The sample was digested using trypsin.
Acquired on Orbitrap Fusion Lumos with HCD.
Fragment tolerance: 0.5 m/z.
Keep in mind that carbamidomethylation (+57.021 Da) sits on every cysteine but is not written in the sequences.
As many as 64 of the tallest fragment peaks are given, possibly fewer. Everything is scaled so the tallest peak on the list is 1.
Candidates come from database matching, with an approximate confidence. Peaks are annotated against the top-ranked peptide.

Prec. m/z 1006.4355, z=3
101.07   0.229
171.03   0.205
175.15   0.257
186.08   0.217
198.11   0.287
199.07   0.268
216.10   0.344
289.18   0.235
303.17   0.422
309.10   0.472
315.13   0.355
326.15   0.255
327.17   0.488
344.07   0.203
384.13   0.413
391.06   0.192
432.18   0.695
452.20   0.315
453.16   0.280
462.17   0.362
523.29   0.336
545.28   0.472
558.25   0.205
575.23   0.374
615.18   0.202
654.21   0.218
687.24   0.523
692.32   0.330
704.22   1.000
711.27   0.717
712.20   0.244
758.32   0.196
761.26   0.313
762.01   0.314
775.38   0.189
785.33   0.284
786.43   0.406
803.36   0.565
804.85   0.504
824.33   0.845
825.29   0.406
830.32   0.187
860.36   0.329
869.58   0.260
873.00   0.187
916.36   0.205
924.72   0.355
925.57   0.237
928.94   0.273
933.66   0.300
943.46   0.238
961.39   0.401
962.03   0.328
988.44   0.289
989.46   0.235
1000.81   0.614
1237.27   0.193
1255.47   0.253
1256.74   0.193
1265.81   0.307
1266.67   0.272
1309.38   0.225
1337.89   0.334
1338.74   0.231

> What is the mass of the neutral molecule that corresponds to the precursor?
A neutral mass of 3016.285 Da follows from (m/z − 1.00728) × 3.

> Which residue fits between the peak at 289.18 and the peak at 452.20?
A gap of 163.02 fits tyrosine (Y), residue mass 163.06.

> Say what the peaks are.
{"175.15": "y1 +R", "289.18": "y2 +N", "452.20": "y3 +Y", "523.29": "y4 +A", "654.21": "y5 +M", "711.27": "y6 +G", "824.33": "y7 +L", "1255.47": "y12", "761.26": "y14++ +HE", "804.85": "y15++ +S", "869.58": "y16++ +E", "933.66": "y17++ +Q", "758.32": "y21+++", "1237.27": "y23++ +SN", "1265.81": "y24++ +G", "1309.38": "y25++ +S", "1337.89": "y26++ +G", "216.10": "b2 +QS", "344.07": "b3 +Q", "545.28": "b6 +GSG", "1256.74": "y24-H2O++", "198.11": "b2-H2O", "326.15": "b3-H2O", "327.17": "b3-NH3", "384.13": "b4-NH3", "615.18": "b7-NH3", "830.32": "b9-NH3", "916.36": "b10-H2O", "988.44": "b11-NH3", "101.07": "a1", "873.00": "b17-H2O++ or y25+++", "1000.81": "parent-H2O+++", "712.20": "y6 13C", "825.29": "y7 13C"}

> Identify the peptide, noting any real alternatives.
{"QSQGSGSNTSAFQESHEGATSDLGMAYNR": "99%"}

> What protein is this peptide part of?
Patatin-like phospholipase domain-containing protein 7 (Pnpla7, A2AJ88), residues 394 to 422.

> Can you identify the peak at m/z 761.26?
m/z 761.26 corresponds to y14++, i.e. the last 14 residues (HEGATSDLGMAYNR), charge 2+.

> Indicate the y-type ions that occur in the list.
y1, y2, y3, y4, y5, y6, y7, y12, y14, y15, y16, y17, y21, y23, y24, y25 and y26.

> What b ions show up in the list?
b2, b3 and b6.